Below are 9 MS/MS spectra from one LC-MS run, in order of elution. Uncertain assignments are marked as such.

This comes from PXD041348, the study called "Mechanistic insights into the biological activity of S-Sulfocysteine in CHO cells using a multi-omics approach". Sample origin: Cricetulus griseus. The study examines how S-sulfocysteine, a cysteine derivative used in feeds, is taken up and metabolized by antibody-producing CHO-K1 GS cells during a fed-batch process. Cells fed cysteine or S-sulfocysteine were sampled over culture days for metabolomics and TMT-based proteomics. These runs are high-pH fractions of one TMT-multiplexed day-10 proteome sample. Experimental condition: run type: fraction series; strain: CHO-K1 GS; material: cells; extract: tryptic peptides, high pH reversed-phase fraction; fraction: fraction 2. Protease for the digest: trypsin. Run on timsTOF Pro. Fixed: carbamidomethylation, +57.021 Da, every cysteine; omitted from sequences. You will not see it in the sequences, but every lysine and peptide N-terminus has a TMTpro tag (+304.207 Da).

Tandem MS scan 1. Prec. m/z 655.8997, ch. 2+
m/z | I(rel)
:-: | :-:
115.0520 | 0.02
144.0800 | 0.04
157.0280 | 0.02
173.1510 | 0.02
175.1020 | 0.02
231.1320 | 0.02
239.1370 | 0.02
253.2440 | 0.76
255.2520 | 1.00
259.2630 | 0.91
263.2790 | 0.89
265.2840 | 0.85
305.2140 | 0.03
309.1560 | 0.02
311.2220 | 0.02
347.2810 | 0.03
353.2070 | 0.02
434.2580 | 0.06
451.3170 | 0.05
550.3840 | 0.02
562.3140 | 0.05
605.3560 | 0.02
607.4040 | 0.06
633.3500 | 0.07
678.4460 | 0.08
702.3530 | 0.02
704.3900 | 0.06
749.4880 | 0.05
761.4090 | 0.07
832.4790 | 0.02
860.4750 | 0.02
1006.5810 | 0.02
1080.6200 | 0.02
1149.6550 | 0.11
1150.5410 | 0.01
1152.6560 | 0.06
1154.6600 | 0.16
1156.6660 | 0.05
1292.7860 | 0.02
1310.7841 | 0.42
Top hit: EQAAGVK - 90%
Matched peaks: intact tag at 305.2140, b1 at 434.2580, y1 at 451.3170, y2 at 550.3840, b2 at 562.3140, a3 at 605.3560, y3 at 607.4040, b3 at 633.3500, y4 at 678.4460, b4 at 704.3900, y5 at 749.4880, b5 at 761.4090, a6 at 832.4790, b6 at 860.4750, parent at 1310.7841

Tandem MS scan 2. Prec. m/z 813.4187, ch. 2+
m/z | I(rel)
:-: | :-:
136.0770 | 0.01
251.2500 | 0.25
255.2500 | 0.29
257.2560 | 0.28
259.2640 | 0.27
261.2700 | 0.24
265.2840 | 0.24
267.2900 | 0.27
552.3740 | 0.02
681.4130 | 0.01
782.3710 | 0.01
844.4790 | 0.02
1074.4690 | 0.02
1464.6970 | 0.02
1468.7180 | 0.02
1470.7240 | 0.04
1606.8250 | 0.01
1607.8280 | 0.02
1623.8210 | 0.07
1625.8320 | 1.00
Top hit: CSETYETK - 90%
Matched peaks: Imm-Y at 136.0770, y2 at 552.3740, y3 at 681.4130, b4 at 782.3710, y4 at 844.4790, b6 at 1074.4690, parent at 1625.8320

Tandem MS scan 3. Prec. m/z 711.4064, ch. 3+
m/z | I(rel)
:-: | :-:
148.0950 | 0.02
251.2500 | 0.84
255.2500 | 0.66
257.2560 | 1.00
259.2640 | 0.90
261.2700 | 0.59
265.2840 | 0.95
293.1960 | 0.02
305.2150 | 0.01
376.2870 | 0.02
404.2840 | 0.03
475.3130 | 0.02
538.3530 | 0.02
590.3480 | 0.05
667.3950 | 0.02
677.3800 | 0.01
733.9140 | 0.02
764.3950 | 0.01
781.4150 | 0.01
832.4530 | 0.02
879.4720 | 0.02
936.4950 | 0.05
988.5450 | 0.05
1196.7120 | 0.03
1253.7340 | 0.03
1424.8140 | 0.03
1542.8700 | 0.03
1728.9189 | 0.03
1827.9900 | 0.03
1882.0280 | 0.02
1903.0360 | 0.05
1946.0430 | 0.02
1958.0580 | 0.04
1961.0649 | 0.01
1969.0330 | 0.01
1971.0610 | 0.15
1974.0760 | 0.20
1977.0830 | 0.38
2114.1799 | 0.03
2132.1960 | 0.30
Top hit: VADSSKGPDESK - 90%
Matched peaks: intact tag at 305.2150, a1 at 376.2870, b1 at 404.2840, y2 at 538.3530, b3 at 590.3480, y3 at 667.3950, b4 at 677.3800, b11-H2O++ at 832.4530, y5 at 879.4720, y6 at 936.4950, b6 at 1196.7120, b7 at 1253.7340, y9 at 1542.8700, y11 at 1728.9189, parent at 2132.1960

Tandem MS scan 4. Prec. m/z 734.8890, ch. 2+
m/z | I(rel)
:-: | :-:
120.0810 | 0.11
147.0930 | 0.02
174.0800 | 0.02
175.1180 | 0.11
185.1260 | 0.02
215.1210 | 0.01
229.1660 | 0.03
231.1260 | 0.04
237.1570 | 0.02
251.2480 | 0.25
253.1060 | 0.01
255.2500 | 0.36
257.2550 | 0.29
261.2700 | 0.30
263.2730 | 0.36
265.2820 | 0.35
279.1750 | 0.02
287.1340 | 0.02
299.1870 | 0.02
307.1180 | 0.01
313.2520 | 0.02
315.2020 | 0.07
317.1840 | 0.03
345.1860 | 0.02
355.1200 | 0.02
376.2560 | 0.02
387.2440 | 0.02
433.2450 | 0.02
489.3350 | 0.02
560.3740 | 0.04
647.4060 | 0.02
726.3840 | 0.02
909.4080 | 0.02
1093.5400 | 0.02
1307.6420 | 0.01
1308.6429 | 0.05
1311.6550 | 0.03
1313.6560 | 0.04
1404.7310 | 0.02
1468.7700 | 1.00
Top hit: ALASFNQEER - 90%
Matched peaks: Imm-F at 120.0810, y1 at 175.1180, y2-NH3 at 287.1340, b1 at 376.2560, b2 at 489.3350, b3 at 560.3740, b4 at 647.4060, parent-NH3++ at 726.3840, y7 at 909.4080, y9 at 1093.5400, parent at 1468.7700

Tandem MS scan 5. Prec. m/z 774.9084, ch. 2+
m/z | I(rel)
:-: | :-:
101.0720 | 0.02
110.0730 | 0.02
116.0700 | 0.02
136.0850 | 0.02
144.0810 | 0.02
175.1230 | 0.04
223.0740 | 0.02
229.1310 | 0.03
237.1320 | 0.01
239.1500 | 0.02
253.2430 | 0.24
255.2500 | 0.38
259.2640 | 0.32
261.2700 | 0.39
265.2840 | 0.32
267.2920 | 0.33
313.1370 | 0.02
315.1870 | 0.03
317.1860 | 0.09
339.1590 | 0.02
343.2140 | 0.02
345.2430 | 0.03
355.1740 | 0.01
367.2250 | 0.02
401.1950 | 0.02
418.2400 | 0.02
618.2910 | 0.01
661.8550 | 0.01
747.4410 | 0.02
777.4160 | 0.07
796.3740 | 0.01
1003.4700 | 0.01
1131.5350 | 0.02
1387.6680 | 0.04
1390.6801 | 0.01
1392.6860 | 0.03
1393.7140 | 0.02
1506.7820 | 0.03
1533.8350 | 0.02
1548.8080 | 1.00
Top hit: LQAENAAEWGR - 90%
Matched peaks: Imm-Q at 101.0720, y3-NH3 at 401.1950, y5 at 618.2910, y9 at 1003.4700, y10 at 1131.5350, parent at 1548.8080

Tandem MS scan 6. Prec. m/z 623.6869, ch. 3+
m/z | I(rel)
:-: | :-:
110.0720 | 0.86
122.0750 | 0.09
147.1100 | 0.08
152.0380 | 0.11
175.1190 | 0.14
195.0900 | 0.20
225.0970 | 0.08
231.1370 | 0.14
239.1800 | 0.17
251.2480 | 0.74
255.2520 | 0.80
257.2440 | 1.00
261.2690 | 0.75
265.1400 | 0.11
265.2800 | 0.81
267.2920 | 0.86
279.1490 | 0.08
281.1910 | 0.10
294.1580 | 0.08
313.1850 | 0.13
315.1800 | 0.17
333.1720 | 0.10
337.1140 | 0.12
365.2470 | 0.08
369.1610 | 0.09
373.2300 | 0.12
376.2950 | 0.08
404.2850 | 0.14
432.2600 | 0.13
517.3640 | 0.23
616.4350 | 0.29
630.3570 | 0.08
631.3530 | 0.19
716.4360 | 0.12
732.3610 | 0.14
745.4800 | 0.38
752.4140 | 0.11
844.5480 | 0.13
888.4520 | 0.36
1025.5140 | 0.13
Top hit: VIVEVHGVGQDVASR - 99%
Matched peaks: Imm-H at 110.0720, y1 at 175.1190, y5-H2O++ at 265.1400, int VHG at 294.1580, y3-H2O at 315.1800, b1 at 404.2850, y4 at 432.2600, b2 at 517.3640, b3 at 616.4350, y7 at 732.3610, b4 at 745.4800, b5 at 844.5480, y9 at 888.4520, y10 at 1025.5140

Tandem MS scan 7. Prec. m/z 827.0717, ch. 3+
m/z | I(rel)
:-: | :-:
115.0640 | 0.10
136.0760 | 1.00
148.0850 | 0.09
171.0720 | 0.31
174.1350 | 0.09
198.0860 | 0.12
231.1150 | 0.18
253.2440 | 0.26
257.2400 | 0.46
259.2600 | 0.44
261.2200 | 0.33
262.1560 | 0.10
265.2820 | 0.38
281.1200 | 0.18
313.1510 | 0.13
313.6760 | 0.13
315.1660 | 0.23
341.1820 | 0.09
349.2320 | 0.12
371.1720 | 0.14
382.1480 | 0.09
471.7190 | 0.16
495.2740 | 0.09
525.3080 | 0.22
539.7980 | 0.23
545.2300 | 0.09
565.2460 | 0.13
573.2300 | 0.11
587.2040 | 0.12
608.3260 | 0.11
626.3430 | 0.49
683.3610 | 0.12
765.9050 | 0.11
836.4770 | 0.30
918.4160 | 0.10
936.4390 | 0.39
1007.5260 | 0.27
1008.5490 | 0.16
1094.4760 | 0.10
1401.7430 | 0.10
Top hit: AYSPLGGGAGSYSASSSLNADSR - 60%
Matched peaks: Imm-Y at 136.0760, y2 at 262.1560, int SLN at 315.1660, y5-NH3 at 545.2300, b3-H2O at 608.3260, b3 at 626.3430, b5 at 836.4770, y9-H2O at 918.4160, y9 at 936.4390

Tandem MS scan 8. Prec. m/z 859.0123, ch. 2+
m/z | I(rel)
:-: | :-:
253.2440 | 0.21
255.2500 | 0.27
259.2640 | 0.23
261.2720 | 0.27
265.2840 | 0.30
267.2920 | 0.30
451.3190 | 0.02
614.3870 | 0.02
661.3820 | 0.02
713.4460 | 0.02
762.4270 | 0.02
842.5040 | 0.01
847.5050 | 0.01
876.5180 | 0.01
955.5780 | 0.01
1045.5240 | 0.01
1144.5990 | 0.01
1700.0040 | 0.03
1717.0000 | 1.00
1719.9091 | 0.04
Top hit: EVQTIEVYK - 90%
Matched peaks: y1 at 451.3190, y2 at 614.3870, b3 at 661.3820, y3 at 713.4460, b4 at 762.4270, y4 at 842.5040, y5 at 955.5780, parent at 1717.0000

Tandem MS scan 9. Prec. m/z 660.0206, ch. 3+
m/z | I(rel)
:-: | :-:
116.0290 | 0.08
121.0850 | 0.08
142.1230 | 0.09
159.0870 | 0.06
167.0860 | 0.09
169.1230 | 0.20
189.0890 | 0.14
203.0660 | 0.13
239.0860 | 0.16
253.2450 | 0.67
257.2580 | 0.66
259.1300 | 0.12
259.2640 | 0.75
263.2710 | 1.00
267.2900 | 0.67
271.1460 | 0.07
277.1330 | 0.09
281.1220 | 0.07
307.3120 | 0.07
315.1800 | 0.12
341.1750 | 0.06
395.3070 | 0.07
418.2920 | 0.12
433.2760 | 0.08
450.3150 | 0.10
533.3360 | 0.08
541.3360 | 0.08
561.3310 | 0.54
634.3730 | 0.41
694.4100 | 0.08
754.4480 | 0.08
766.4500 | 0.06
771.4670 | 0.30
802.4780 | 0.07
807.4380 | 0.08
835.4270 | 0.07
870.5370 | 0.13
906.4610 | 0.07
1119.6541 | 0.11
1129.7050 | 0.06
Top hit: GAQPLVICDGTTLSEL - 90%
Matched peaks: b2 at 433.2760, a3 at 533.3360, b3 at 561.3310, b5-NH3 at 754.4480, b5 at 771.4670, b6 at 870.5370